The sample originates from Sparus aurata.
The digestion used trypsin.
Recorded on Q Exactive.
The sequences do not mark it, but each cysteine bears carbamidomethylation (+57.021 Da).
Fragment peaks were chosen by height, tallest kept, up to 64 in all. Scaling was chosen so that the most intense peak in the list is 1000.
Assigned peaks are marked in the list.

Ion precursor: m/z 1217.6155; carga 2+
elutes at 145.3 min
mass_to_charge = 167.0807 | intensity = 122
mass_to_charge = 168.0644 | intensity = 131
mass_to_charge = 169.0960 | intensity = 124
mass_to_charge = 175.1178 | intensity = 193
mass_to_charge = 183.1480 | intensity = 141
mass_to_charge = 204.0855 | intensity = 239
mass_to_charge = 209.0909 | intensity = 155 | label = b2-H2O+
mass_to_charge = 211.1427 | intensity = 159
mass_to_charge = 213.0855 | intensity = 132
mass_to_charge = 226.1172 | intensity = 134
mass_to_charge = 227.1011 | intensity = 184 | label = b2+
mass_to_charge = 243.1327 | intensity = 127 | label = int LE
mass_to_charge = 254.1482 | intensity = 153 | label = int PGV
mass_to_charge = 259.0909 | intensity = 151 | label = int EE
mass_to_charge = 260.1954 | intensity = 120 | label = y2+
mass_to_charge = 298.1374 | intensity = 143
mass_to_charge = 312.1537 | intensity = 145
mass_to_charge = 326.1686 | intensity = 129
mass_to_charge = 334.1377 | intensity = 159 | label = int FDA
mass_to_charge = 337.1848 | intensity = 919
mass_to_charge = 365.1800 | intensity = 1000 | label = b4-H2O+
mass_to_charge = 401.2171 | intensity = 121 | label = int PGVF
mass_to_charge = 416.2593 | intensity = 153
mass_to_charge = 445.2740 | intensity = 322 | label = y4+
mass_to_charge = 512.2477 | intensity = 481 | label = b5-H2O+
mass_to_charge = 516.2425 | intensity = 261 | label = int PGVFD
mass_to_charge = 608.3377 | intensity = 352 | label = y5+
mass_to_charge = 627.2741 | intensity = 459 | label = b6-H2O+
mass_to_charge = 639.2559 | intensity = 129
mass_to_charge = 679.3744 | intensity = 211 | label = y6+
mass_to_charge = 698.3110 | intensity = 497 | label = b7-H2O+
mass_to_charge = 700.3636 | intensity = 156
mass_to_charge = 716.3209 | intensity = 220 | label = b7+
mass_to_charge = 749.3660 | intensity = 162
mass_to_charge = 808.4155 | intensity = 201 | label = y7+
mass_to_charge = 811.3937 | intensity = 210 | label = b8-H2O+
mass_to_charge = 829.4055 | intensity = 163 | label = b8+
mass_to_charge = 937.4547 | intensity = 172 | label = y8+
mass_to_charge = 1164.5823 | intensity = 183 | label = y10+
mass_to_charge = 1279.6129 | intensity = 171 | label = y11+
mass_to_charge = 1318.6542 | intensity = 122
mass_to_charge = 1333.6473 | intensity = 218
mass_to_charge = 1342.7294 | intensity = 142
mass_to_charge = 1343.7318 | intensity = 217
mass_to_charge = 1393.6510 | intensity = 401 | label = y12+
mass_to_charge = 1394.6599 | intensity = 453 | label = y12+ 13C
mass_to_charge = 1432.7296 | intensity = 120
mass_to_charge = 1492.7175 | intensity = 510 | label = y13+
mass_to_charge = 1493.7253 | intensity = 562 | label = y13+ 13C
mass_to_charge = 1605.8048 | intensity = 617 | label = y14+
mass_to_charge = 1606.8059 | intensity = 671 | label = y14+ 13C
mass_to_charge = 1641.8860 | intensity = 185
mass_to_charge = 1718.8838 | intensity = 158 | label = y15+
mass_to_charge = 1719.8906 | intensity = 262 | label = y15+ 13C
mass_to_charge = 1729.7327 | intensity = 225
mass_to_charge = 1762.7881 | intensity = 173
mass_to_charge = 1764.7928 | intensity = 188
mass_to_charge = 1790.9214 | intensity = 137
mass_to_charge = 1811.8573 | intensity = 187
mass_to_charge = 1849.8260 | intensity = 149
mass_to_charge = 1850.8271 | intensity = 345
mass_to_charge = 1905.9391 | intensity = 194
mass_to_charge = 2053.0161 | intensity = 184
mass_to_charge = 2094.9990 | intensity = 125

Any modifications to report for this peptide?
No modifications to list.

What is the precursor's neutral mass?
With 1.00728 as the proton mass, (m/z − 1.00728) × 2 = 2433.216 Da.

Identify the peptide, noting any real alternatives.
EPGVFDAIIVNDNLEEAYGQLK 95%

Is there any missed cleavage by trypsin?
No.